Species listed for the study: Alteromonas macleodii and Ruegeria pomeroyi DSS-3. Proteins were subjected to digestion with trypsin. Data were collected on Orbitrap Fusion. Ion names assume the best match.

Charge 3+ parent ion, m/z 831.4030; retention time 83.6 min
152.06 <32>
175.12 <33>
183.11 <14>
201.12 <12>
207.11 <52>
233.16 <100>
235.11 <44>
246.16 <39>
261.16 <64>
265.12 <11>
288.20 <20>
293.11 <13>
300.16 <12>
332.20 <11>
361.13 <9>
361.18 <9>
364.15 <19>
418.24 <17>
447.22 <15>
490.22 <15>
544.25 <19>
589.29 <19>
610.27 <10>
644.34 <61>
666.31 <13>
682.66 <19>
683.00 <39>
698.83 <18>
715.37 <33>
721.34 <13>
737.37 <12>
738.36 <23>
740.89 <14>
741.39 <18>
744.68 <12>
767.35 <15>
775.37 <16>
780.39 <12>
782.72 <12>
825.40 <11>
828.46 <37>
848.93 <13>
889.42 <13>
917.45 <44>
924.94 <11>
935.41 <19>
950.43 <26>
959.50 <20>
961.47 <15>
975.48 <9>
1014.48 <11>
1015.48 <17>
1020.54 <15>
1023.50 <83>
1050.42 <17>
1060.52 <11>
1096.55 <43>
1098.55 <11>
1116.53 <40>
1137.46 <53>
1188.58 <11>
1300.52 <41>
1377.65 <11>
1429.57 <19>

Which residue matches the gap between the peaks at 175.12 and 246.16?
Measured gap 71.04 versus residue mass 71.04: a match to alanine (A).

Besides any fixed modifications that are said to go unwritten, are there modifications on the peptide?
Negative.

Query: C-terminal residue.
R, arginine.

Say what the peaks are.
175.12 → y1 +R
246.16 → y2 +A
418.24 → y4 +TA
644.34 → y6 +PE
715.37 → y7 +A
828.46 → y8 +L
959.50 → y9 +M
1096.55 → y10 +H
740.89 → y13 2+ +RLD
848.93 → y15 2+ +TD
917.45 → y16 2+ +H
1023.50 → y18 2+ +PD
1116.53 → y20 2+ +AD
744.68 → y20 3+
261.16 → b2 +FL
332.20 → b3 +A
447.22 → b4 +D
698.83 → b12 2+
767.35 → b13 2+ +H
889.42 → b15 2+ +ML
924.94 → b16 2+ +A
1014.48 → y18-H2O 2+
233.16 → a2
825.40 → precursor-H2O 3+
300.16 → internal LAD
741.39 → y13 2+ isotope

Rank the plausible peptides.
* FLADPDHTDRLDHMLAPETAAR	0.99